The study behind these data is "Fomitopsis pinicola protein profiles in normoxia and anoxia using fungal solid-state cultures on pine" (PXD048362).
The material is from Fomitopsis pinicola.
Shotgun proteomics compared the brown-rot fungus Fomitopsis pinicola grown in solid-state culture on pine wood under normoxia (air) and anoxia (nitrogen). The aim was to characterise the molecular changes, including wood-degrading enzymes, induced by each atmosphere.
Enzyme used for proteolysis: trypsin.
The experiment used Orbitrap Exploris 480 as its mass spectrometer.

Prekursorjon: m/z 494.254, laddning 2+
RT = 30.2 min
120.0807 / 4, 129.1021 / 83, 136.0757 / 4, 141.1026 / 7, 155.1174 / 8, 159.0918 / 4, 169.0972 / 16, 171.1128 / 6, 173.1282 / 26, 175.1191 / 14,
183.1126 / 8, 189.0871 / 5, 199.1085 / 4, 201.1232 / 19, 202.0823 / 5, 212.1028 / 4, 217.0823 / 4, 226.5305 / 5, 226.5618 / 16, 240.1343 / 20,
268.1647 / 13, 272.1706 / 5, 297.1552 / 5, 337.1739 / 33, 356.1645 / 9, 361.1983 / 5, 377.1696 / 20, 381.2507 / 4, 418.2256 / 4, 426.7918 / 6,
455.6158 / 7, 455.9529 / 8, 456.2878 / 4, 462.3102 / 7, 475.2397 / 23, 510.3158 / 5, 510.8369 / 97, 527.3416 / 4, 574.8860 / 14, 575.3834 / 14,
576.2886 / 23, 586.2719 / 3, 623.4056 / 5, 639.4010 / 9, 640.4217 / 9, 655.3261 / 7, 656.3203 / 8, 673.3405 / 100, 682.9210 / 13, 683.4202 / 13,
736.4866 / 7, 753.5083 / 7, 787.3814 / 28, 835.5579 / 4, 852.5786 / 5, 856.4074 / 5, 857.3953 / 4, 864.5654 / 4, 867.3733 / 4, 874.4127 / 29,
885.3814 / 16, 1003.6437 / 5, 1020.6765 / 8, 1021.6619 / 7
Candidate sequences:
- LSNPTGGWR	almost certain
Mods: none | Elemental formula: C43H66N14O13 | Intensity explained: 39% | Bonds covered: 7 of 8 | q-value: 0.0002
Marked peaks:
120.0807 / 4 [?], 129.1021 / 83 [?], 136.0757 / 4 [?], 141.1026 / 7 [?], 155.1174 / 8 [?], 159.0918 / 4 [W immonium], 169.0972 / 16 [?], 171.1128 / 6 [?], 173.1282 / 26 [a2+], 175.1191 / 14 [y1+],
183.1126 / 8 [b2-H2O+], 189.0871 / 5 [?], 199.1085 / 4 [?], 201.1232 / 19 [b2+], 202.0823 / 5 [?], 212.1028 / 4 [?], 217.0823 / 4 [?], 226.5305 / 5 [?], 226.5618 / 16 [?], 240.1343 / 20 [?],
268.1647 / 13 [?], 272.1706 / 5 [?], 297.1552 / 5 [b3-H2O+], 337.1739 / 33 [y6++], 356.1645 / 9 [?], 361.1983 / 5 [y2+], 377.1696 / 20 [?], 381.2507 / 4 [?], 418.2256 / 4 [?], 426.7918 / 6 [?],
455.6158 / 7 [?], 455.9529 / 8 [?], 456.2878 / 4 [?], 462.3102 / 7 [?], 475.2397 / 23 [y4+], 510.3158 / 5 [?], 510.8369 / 97 [?], 527.3416 / 4 [?], 574.8860 / 14 [?], 575.3834 / 14 [?],
576.2886 / 23 [y5+], 586.2719 / 3 [?], 623.4056 / 5 [?], 639.4010 / 9 [?], 640.4217 / 9 [?], 655.3261 / 7 [y6-H2O+], 656.3203 / 8 [y6-NH3+], 673.3405 / 100 [y6+], 682.9210 / 13 [?], 683.4202 / 13 [?],
736.4866 / 7 [?], 753.5083 / 7 [?], 787.3814 / 28 [y7+], 835.5579 / 4 [?], 852.5786 / 5 [?], 856.4074 / 5 [y8-H2O+], 857.3953 / 4 [y8-NH3+], 864.5654 / 4 [?], 867.3733 / 4 [?], 874.4127 / 29 [y8+],
885.3814 / 16 [?], 1003.6437 / 5 [?], 1020.6765 / 8 [?], 1021.6619 / 7 [?]
Probably co-isolated: LSEKPAVLIVRPR (3+), giving y2+ 272.17 | y4+ 527.34 | y5+ 640.42 | y6+ 753.51 | y7+ 852.58